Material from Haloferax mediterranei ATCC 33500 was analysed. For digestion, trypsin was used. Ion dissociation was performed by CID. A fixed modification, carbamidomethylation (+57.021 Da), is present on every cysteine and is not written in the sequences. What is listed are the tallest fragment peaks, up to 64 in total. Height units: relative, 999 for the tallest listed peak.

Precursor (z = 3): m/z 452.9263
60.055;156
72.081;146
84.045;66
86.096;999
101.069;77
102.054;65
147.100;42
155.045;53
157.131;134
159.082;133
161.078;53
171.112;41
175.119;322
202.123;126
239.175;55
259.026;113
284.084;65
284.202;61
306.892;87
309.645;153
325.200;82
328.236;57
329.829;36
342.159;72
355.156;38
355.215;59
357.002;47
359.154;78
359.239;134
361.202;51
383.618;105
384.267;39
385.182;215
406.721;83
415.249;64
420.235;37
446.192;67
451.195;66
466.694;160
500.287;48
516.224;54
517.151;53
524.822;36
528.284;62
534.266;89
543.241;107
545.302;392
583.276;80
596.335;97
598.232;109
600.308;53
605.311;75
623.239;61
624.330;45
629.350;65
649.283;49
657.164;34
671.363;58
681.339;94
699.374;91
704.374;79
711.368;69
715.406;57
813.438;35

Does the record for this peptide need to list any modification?
No modification to report.

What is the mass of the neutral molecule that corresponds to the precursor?
1355.757 Da, which is the difference m/z − 1.00728 multiplied by 3.

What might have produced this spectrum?
LGLVSGDGLGEALR
Match confidence: 0.90

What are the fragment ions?
86.096 -> L/I immonium, 545.302 -> y5, 175.119 -> y1, 72.081 -> V immonium, 359.239 -> y3, 699.374 -> b8, 406.721 -> y8-H2O++, 359.154 -> int. VSGD, 84.045 -> E-H2O immonium, 102.054 -> E immonium, 528.284 -> y5-NH3, 284.202 -> b3, 715.406 -> y7, 624.330 -> b7-H2O, 171.112 -> b2